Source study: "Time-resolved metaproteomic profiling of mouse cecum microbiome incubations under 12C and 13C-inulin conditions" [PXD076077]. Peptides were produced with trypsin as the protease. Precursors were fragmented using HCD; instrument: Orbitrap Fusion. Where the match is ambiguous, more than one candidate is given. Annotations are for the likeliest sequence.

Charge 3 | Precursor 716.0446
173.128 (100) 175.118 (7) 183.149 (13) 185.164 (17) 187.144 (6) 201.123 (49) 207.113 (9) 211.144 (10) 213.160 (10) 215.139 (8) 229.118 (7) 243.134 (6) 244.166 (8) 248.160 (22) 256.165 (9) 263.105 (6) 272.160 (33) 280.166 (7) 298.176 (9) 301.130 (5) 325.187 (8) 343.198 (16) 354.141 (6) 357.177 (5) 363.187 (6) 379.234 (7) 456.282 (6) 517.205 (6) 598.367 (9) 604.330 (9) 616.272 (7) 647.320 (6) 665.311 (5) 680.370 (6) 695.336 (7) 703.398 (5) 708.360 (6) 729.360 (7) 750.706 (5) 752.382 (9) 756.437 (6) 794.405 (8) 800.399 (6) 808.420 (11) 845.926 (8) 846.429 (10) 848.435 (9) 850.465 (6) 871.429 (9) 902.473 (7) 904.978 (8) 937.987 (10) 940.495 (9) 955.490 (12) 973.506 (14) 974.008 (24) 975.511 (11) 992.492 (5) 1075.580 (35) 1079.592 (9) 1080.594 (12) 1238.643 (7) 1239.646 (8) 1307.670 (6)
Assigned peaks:
173.128,a2
201.123,b2
1075.580,y9
272.160,b3
974.008,y17^2+ iso1
248.160,y2
185.164,internal-LV-28
343.198,b4
973.506,y17^2+
937.987,y16^2+
213.160,internal-LV
846.429,y14^2+ iso1
604.330,y5
256.165,internal-LAA
325.187,b4-18
845.926,y14^2+
1239.646,y10 iso1
244.166,a3
1238.643,y10
229.118,internal-VE
902.473,y15^2+
850.465,y7
456.282,b5
354.141,internal-ESH
517.205,internal-ESHY
363.187,y3
301.130,internal-HY
703.398,y6
357.177,internal-QLD
Best hit: SLAALVESHYPQFVQLDTK [confident, 99%]
Chemical formula: C98H152N24O30
Mass error: +0.6 ppm
Matched intensity: 62%
Bond coverage: 11 of 18
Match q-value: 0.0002